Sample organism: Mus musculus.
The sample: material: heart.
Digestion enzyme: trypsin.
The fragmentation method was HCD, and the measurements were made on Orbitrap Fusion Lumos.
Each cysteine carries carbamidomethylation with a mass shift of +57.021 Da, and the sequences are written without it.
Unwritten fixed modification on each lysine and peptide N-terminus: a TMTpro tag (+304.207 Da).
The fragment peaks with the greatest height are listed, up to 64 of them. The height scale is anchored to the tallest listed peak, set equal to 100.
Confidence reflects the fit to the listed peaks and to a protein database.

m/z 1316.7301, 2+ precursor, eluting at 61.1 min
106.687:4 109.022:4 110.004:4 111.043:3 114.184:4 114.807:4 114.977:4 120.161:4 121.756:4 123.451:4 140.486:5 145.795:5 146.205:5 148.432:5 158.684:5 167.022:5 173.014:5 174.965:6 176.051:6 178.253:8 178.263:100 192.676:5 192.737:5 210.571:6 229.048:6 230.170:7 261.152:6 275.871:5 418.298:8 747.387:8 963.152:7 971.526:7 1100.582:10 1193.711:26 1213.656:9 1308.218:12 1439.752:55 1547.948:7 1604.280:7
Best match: IKNNDPELEEVNLNNIR
Match confidence: 90%
Modified residues: only the fixed ones
Chemical formula: C101[13C]14H192N28[15N]4O37
Error: -0.8 ppm
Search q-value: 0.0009
From protein: Tropomodulin-1 (Tmod1, P49813)
Protein positions: 190-206
Species: Mus musculus
Stretches of unproven order: K2-D5, P6-E7, E10-R17
Assignments: 418.298 [b1+] | 971.526 [y8+] | 1100.582 [y9+] | 1193.711 [b5+] | 1213.656 [y10+] | 1308.218 [parent-NH3++] | 1439.752 [y12+]